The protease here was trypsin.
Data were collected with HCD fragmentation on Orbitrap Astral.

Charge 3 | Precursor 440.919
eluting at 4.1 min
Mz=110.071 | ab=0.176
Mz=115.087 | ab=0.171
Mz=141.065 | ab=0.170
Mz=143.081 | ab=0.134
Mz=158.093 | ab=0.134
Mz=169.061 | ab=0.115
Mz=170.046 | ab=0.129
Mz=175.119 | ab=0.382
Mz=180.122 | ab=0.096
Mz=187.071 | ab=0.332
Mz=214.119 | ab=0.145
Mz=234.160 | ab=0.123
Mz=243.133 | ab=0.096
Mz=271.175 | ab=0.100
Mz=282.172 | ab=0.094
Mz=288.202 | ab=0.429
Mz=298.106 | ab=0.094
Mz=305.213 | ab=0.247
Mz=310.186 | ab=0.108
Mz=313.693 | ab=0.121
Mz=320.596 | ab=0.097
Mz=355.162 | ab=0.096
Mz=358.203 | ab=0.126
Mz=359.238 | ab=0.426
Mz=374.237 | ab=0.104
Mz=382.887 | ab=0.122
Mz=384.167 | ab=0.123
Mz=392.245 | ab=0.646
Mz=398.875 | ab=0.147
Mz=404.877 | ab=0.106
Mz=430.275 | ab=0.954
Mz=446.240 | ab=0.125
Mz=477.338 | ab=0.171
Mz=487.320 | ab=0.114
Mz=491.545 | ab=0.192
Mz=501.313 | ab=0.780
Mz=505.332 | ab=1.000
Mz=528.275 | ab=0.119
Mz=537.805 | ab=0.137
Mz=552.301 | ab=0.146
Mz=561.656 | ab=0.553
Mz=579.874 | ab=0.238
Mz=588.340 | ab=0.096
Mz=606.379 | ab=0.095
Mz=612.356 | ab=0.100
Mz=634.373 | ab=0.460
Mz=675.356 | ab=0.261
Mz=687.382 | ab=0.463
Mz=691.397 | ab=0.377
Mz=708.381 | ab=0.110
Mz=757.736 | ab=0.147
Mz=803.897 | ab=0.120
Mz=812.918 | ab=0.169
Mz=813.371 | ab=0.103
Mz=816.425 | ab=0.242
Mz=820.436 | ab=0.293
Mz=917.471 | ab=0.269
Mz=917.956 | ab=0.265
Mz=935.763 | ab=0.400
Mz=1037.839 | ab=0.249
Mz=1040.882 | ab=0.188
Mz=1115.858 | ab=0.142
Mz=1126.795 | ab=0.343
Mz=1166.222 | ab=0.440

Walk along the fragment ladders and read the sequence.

Charge 3+ and m/z 440.919 put the neutral mass of the precursor at 1319.735 Da.

Starting from water plus a proton (19.018), the y series reads from the C-terminus:
y1 175.119: +156.101 = R
y2 288.202: +113.083 = L/I
y3 359.238: +71.036 = A
y4 430.275: +71.037 = A
y5 501.313: +71.038 = A
y 687.382: +186.069 = a mass that would fit W, or A + D, or E + G
y 816.425: +129.043 = E
Remaining mass between the last y ion and MH+: 504.32 = a mass that would fit L/I + S, or T + V, after taking off the terminal +304.21

b series, N-terminal end first, starting from the mass of a proton (1.007):
b1 392.245: +391.238 = S with the terminal +304.21
b2 505.332: +113.087 = L/I
b3 634.373: +129.041 = E
b4 691.397: +57.024 = G
b5 820.436: +129.039 = E

Record: peptide (tmtpro)-SLEGEAAALR, matched; mass 1319.737 Da, calculated. The mass differences alone cannot distinguish L from I.

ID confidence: near certain
Peak assignments:
b2+: 505.332
y4+: 430.275
y5+: 501.313
b1+: 392.245
y7+: 687.382
b3+: 634.373
y2+: 288.202
y3+: 359.238
y1+: 175.119
b4+: 691.397
internal EG: 187.071
b5+: 820.436
cleaved tag: 305.213
y8+: 816.425
a2+: 477.338
internal AA-CO: 115.087
internal AAA: 214.119
y1-NH3+: 158.093
internal AA: 143.081
internal EG-H2O: 169.061
b2-H2O+: 487.320
y2-NH3+: 271.175
y6-H2O+: 612.356
internal LE: 243.133
y3++: 180.122
a3+: 606.379